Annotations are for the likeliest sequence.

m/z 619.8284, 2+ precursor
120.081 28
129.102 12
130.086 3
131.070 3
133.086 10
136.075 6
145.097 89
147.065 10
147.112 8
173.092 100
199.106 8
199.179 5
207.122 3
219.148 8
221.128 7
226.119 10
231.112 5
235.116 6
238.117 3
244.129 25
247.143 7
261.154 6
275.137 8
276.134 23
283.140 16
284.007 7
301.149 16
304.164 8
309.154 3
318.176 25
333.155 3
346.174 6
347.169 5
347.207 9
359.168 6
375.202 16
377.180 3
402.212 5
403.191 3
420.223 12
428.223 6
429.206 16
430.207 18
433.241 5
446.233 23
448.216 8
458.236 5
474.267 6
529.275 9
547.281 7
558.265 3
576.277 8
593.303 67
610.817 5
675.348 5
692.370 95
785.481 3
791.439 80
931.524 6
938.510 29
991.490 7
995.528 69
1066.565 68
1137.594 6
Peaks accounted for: {"120.08": "Imm-F", "129.10": "y1-H2O", "130.09": "y1-NH3", "145.10": "a2", "147.11": "y1", "173.09": "b2", "219.15": "internal FV-CO", "226.12": "b3-H2O", "244.13": "b3", "247.14": "internal FV", "261.15": "y2", "276.13": "internal FQ", "283.14": "b4-H2O", "301.15": "b4", "304.16": "internal GFV", "318.18": "y3", "333.16": "internal FQG", "347.17": "internal AAGF", "375.20": "internal VFQ", "420.22": "a5", "428.22": "y4-H2O", "429.21": "y4-NH3", "430.21": "b5-H2O", "446.23": "y4", "448.22": "b5", "474.27": "internal VVFQ", "529.28": "b6-H2O", "547.28": "b6", "576.28": "y5-NH3", "593.30": "y5", "610.82": "precursor-H2O²⁺", "675.35": "y6-NH3", "692.37": "y6", "791.44": "y7", "938.51": "y8", "995.53": "y9", "1066.57": "y10", "1137.59": "y11"}
Rank 1: TAAGFVVFQGNK
How sure: confident, 99%
Modified residues: none; Formula: C57H87N15O16; Precursor error: -2.6 ppm; Matched intensity: 87%; Bonds covered: 11 of 11; Protein match: FERM domain-containing protein 3 (FRMD3, A2A2Y4); Position in protein: 240-251; Measured neutral mass: 1237.642 Da; Order not shown by the fragments: none

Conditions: Derived from Homo sapiens. Fragmentation | HCD.